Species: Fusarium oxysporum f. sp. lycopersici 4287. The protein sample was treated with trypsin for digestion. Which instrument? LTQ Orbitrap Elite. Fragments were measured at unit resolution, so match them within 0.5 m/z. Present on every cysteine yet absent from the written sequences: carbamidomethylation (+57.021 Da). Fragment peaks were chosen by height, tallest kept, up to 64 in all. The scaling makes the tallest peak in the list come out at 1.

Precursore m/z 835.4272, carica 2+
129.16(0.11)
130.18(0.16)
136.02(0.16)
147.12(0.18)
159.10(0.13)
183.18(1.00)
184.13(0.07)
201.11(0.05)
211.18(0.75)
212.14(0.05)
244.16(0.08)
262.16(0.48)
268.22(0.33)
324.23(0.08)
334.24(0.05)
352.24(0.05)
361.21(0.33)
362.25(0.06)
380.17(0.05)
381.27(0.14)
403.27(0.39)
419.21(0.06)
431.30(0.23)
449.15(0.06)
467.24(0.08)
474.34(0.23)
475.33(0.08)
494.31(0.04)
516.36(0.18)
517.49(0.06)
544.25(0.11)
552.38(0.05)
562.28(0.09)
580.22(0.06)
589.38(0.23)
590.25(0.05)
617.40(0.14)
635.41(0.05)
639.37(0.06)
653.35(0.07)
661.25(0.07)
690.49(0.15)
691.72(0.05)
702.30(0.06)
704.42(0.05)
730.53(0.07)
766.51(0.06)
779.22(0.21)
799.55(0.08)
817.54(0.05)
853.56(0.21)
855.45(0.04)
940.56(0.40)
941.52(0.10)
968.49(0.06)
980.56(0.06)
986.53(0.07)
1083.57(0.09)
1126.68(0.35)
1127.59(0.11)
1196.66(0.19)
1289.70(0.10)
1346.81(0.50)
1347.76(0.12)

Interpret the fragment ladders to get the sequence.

The precursor m/z of 835.4272 at charge 2+ translates to a neutral mass of 1668.840 Da.

y series (read from the C-terminus; start 19.018, water plus a proton):
y1 147.12: +128.10 = K/Q
y2 262.16: +115.04 = D
y3 361.21: +99.05 = V
y4 474.34: +113.13 = L/I
y5 589.38: +115.04 = D
y6 690.49: +101.11 = T
y7 853.56: +163.07 = Y
y8 940.56: +87.00 = S
y9 1126.68: +186.12 = W
y10 1289.70: +163.02 = Y
y11 1346.81: +57.11 = G
MH+ - last y ion: 323.04 = a gap that may be C(+57.02) + Y, or H + W (this step gives no order)

b ions read from the N-terminal end; the starting point is a proton (1.007):
b2 211.18: +210.17 = a gap that may be L/I + P (this step gives no order)
b3 324.23: +113.05 = L/I
b4 381.27: +57.04 = G
b5 544.25: +162.98 = Y
b7 817.54: +273.29 = a gap that may be C(+57.02) + L/I, or S + W (this step gives no order)
b8 980.56: +163.02 = Y
b10 1196.66: +216.10 = a gap that may be D + T, or E + S (this step gives no order)

Combined: [gap 210.17]LGYWSYTDLVD(K/Q). These steps give only the mass of each gap. I and L are not distinguished.

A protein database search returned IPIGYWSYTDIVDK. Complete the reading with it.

IP accounts for the 210.17 gap (calc. 210.137).
Total: 1668.840 Da calculated, 1668.840 Da from the precursor.

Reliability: 99%
Assignments:
y1-H2O 129.16
y1-NH3 130.18
imm(Y) 136.02
y1 147.12
imm(W) 159.10
a2 183.18
b2 211.18
y2-H2O 244.16
y2 262.16
b3 324.23
y3 361.21
y3 M+1 362.25
b4 381.27
y4 474.34
y4 M+1 475.33
a5 516.36
b5 544.25
y5 589.38
y5 M+1 590.25
y6 690.49
a6 702.30
y13++ 779.22
b7-H2O 799.55
b7 817.54
y7 853.56
y8 940.56
y8 M+1 941.52
b8 980.56
y9 1126.68
y9 M+1 1127.59
b10 1196.66
y10 1289.70
y11 1346.81
y11 M+1 1347.76